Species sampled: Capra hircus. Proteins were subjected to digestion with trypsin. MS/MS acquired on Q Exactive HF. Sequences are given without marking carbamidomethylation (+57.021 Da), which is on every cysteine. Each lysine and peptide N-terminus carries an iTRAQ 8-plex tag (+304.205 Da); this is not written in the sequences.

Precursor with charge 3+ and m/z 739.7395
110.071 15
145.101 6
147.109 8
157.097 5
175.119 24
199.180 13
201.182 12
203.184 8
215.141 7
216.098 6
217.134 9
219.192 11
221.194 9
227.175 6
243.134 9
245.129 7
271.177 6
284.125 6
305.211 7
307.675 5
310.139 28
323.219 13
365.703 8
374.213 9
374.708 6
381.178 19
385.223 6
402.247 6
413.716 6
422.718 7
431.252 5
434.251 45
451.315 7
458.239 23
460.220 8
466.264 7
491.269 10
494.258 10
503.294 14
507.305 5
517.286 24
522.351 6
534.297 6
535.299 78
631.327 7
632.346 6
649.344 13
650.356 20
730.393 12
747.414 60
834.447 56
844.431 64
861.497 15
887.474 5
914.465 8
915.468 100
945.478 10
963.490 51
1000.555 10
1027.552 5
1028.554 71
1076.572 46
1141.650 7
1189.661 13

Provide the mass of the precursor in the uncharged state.
Using (m/z − 1.00728) × 3, the mass is 2216.197 Da.

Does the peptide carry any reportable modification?
Nope.

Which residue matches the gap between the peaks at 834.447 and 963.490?
The spacing of 129.043 matches glutamate (E), whose residue mass is 129.043.

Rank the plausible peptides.
ETPPDALILESPFTNIR
ID confidence: firm, 99%

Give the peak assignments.
175.12: y1
199.18: LI-CO internal
215.14: LE-CO internal
216.10: TN internal
217.13: PF-CO internal
227.18: LI internal
243.13: LE internal
245.13: PF internal
271.18: y2-NH3
284.13: PDA internal
305.21: intact tag
310.14: PPD internal
365.70: y6-NH3++
374.21: y6++
381.18: PPDA internal
385.22: y3-NH3
402.25: y3
434.25: b1
460.22: PFTN internal
494.26: PPDAL internal
503.29: y4
507.31: a2
517.29: b2-H2O
535.30: b2
632.35: b3
650.36: y5
730.39: y6-NH3
747.41: y6
834.45: y7
844.43: b5
887.47: a6
915.47: b6
945.48: y8-H2O
963.49: y8
1000.56: a7
1028.55: b7
1076.57: y9
1141.65: b8
1189.66: y10

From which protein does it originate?
Serine aminopeptidase S33 domain-containing protein (A0A8C2XW00), residues 258 to 274; it is shared, with other genes numbering 2.

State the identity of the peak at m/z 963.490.
m/z 963.490 represents y8, namely the last 8 residues (ESPFTNIR), charge 1+.

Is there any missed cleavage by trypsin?
No missed sites.

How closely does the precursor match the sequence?
The deviation from the calculated m/z of 739.7405 is -1.3 ppm.